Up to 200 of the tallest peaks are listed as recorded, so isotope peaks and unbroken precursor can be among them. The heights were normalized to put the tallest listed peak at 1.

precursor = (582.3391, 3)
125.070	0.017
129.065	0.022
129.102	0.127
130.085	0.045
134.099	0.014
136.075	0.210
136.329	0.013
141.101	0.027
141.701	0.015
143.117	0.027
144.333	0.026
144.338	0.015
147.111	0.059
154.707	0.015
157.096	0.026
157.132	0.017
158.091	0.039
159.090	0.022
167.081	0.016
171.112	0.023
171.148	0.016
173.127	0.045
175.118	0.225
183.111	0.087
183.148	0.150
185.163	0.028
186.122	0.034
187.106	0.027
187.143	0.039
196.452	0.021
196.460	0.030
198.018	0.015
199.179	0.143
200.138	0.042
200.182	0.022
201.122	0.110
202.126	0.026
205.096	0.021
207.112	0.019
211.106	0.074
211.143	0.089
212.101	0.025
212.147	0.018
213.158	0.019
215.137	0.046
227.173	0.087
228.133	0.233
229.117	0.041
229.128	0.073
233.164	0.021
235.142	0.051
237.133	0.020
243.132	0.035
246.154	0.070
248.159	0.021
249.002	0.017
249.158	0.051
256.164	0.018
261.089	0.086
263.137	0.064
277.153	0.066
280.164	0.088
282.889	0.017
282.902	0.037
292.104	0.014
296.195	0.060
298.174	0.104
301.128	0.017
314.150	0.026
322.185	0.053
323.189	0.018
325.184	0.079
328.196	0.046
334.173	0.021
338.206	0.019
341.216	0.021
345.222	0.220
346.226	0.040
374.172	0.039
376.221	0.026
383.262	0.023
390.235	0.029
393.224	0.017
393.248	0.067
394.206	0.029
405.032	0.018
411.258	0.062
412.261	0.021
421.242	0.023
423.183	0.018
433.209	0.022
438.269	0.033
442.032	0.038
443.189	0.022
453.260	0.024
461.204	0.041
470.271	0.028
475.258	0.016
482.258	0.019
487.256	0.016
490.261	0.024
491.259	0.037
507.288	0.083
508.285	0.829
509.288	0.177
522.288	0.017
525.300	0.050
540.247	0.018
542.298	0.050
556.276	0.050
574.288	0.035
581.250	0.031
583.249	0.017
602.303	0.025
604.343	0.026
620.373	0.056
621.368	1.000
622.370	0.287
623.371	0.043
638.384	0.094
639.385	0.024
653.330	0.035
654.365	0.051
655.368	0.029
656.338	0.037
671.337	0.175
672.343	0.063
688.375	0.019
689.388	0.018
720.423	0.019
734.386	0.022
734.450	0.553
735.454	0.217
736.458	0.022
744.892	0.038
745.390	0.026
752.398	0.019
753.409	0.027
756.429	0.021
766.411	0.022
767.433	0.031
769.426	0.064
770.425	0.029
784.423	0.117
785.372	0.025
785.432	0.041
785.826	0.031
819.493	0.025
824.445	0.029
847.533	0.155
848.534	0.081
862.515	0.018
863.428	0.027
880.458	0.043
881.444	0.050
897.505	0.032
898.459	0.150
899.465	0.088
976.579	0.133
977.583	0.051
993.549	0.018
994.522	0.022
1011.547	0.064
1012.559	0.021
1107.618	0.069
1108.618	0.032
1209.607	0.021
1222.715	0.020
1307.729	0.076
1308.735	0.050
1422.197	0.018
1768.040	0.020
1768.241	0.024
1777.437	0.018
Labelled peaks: 143.117: internal VA-CO, 158.091: y1-NH3, 171.112: internal VA, 173.127: internal LS-CO, 175.118: y1, 183.111: internal LS-H2O, 183.148: internal PL-CO, 199.179: internal II-CO, 200.138: a2, 200.182: internal II-CO 13C, 201.122: internal LS, 202.126: internal LS 13C, 211.106: b2-NH3, 211.143: internal PL, 212.101: internal NP, 212.147: internal PL 13C, 215.137: internal EI-CO, 227.173: internal II, 228.133: b2, 229.128: y2-NH3, 243.132: internal EI, 246.154: y2, 280.164: internal PLS-H2O, 298.174: internal PLS, 325.184: b3, 328.196: y3-NH3, 345.222: y3, 346.226: y3 13C, 411.258: internal PLSL, 412.261: internal PLSL 13C, 421.242: b4-NH3, 438.269: b4, 475.258: y4-NH3, 507.288: b5-H2O, 525.300: b5, 620.373: b6-H2O, 622.370: y11-CH4SO²⁺, 638.384: b6, 639.385: b6 13C, 654.365: y11²⁺, 1107.618: y9, 1108.618: y9 13C, 1307.729: y11, 1308.735: y11 13C
Call: INPLSLM(ox)EIILFVAR (0.99)
Mods: oxidation on M7
Precursor mass error: -0.1 ppm
Backbone bonds with an ion: 8 of 14
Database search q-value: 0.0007
Source protein: 26S proteasome non-ATPase regulatory subunit 13 (PSMD13, A0A671WTY6)
Location: 73-87
Measured neutral mass: 1743.995 Da
Residues the ladder does not order: I1-N2, M7-F12

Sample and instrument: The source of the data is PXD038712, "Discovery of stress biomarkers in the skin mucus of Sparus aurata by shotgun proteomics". Origin (species): Sparus aurata. Conditions of this sample: material: skin mucus; treatment: hypoxia. The proteins had been digested by trypsin. What were the spectra measured on? Q Exactive.